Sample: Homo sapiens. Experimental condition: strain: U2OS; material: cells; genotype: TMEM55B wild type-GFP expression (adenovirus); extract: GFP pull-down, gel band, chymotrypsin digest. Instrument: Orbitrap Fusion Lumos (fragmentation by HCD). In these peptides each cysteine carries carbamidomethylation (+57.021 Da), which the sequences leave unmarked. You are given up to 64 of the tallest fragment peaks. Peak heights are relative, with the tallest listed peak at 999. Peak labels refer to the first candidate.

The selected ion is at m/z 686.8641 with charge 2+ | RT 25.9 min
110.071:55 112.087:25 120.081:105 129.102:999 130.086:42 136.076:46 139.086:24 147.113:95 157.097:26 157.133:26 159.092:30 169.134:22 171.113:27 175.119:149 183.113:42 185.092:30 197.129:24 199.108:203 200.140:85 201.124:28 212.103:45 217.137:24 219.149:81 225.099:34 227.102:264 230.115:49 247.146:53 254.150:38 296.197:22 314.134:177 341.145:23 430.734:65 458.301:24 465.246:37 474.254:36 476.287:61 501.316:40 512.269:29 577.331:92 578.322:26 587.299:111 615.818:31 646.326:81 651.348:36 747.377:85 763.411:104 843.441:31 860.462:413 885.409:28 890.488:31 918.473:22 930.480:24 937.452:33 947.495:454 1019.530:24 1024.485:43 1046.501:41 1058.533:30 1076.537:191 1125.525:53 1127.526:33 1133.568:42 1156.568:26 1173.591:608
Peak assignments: y1 +R (175.119); y4 +SLT (476.287); y5 +T (577.331); y6 +W (763.411); y7 +P (860.462); y7^2+ (430.734); y8 +S (947.495); y8^2+ (474.254); y9 +E (1076.537); y10 +P (1173.591); y10^2+ (587.299); y11^2+ +K (651.348); b2 +AK (200.140); y7-NH3 (843.441); y8-H2O^2+ (465.246); y9-H2O (1058.533); y10-NH3 (1156.568); b2-NH3 (183.113); int(SP-CO) (157.097); int(SP) (185.092); int(PE-CO) (199.108); int(SL) (201.124); int(PE) (227.102); int(PES) (314.134); immonium R-NH3 (112.087); immonium W (159.092)
Candidate sequences:
1. AKPESPWTSLTR (confident, 99%)
Modifications: none; Molecular formula: C61H97N17O19; Monoisotopic mass: 1371.7147 Da; Cleavages seen: 9 of 11; Protein: Protein PHTF2 (PHTF2, Q8N3S3); Taxon: Homo sapiens; Neutral mass: 1371.714 Da